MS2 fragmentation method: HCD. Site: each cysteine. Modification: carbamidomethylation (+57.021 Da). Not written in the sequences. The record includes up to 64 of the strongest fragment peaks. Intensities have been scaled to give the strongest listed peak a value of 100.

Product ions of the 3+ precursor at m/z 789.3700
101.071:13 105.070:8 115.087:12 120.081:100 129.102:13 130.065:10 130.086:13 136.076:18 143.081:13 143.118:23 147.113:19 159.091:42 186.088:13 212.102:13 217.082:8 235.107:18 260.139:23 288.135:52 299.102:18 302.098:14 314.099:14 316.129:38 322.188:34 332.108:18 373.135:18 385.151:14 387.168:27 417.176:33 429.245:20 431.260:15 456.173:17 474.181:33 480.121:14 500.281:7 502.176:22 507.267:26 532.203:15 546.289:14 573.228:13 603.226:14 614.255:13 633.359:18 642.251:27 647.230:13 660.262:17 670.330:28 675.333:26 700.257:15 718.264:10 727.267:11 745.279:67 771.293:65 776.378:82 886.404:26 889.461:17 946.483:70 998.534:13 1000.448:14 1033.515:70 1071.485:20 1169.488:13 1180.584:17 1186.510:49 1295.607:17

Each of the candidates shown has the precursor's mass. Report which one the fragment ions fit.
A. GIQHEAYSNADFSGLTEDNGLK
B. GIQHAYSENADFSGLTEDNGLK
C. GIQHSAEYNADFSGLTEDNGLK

B, sequence GIQHAYSENADFSGLTEDNGLK. Matched b and y ions stand at 14 for A, 16 for B and 14 for C.

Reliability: 0.99
Interpreted peaks:
y1: 147.113
y4: 431.260
y5: 546.289
y6: 675.333
y7: 776.378
y8: 889.461
y9: 946.483
y10: 1033.515
y11: 1180.584
y12: 1295.607
b5: 507.267
b6: 670.330
b8: 886.404
b9: 1000.448
b10: 1071.485
b11: 1186.510
y1-H2O: 129.102
y1-NH3: 130.086
b11-NH3: 1169.488
a2: 143.118
NA internal: 186.088
SE internal: 217.082
AY internal: 235.107
immonium Q: 101.071
immonium F: 120.081
immonium Y: 136.076